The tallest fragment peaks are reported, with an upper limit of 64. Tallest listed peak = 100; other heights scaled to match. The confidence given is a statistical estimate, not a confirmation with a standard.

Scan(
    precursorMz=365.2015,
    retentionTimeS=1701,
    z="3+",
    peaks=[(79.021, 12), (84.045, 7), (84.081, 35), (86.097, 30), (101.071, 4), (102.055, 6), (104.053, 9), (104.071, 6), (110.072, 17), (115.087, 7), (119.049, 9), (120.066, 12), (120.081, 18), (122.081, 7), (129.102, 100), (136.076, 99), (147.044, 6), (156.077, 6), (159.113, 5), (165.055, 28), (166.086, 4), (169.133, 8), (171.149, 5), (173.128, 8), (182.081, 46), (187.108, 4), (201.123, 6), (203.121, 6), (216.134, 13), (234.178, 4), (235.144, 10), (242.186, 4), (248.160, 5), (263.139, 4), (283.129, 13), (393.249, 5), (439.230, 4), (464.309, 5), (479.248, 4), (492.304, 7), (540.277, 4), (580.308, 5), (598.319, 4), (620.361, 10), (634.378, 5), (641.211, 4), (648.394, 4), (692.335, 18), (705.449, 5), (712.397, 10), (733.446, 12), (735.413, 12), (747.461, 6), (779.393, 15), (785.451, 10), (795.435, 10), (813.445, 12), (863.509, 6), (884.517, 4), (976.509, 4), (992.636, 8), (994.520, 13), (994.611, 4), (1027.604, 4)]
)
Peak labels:
m/z 182.081: y1 +Y
m/z 283.129: y2 +T
m/z 479.248: y4 +PV
m/z 779.393: y7 +GDK
m/z 994.520: y9 +SK
m/z 187.108: b2 +VS
m/z 712.397: b7
m/z 976.509: y9-H2O
m/z 598.319: b6-NH3
m/z 159.113: a2
m/z 84.081: imm(K-NH3)
m/z 136.076: imm(Y)
Match: VSKGDKPVTY, 0.99
Modifications: none | Calculated mass: 1092.5815 Da | Mass error: +1.0 ppm | Protein match: Small ribosomal subunit protein uS3m (MRPS24, Q96EL2) | Residues: 44-53 | Protein's organism: Homo sapiens | Precursor neutral mass: 1092.583 Da
Likely interfering peptide: VVRHQLLKT (3+), giving y1 120.066, y2 248.160, b4 492.304, b5 620.361, b6 733.446, y8 994.611

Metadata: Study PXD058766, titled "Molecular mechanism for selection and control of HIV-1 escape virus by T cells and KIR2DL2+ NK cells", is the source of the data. Organisms in this study: Homo sapiens and Human immunodeficiency virus 1. The study examines how HLA-C*12:02-restricted CD8+ T cells select an HIV-1 Pol escape mutant (PolV472A) and how KIR2DL2+ NK cells recognise cells infected with it. HLA class I immunopeptidomes were profiled from CD4.221-C*12:02 cells infected with wild-type NL4-3 or the PolV472A mutant virus, each sample split into odd and even HPLC fraction pools. Sample details: strain: CD4.221-C*12:02; material: B lymphoblastoid cells; treatment: HIV-1 NL4-3 PolV472A infection; genotype: virus Pol V472A mutant; time: 3 days post infection; extract: HLA class I peptides (W6/32 immunoprecipitation); fraction: even fraction pool. No protease was added before measurement. For these measurements the instrument was Q Exactive HF.